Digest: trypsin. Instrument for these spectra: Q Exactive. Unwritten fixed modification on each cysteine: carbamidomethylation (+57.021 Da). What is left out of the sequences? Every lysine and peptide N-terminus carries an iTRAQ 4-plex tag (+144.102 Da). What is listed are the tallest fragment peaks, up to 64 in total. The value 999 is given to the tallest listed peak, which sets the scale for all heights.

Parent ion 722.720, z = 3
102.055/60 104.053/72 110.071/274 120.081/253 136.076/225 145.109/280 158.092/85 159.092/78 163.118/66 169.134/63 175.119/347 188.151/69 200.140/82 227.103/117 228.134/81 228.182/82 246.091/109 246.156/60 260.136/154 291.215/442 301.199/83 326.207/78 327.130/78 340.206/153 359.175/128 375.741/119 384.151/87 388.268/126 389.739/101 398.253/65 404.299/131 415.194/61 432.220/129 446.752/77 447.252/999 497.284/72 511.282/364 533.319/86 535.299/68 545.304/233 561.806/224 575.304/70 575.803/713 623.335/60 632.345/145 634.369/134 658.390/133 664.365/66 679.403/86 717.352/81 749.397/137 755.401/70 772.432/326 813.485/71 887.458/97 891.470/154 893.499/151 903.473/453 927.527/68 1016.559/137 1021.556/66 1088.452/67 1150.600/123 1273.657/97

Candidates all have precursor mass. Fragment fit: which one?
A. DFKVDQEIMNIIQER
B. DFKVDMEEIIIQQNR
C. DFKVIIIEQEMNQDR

Answer: A
Counting the matched b and y ions gives 19 for A, 8 for B and 5 for C.

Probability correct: 0.99
Marked peaks: 175.119 y1; 432.220 y3; 545.304 y4; 658.390 y5; 772.432 y6; 903.473 y7; 1016.559 y8; 1273.657 y10; 260.136 b1; 679.403 b3; 340.206 b3²⁺; 389.739 b4²⁺; 893.499 b5; 447.252 b5²⁺; 1021.556 b6; 511.282 b6²⁺; 1150.600 b7; 575.803 b7²⁺; 632.345 b8²⁺; 158.092 y1-NH3; 415.194 y3-NH3; 755.401 y6-NH3; 623.335 b8-H2O²⁺; 200.140 internal-NI-CO; 228.134 internal-NI; 246.091 internal-MN; 359.175 internal-IMN; 634.369 internal-FKVD; 102.055 imm. E; 104.053 imm. M; 120.081 imm. F; 145.109 whole tag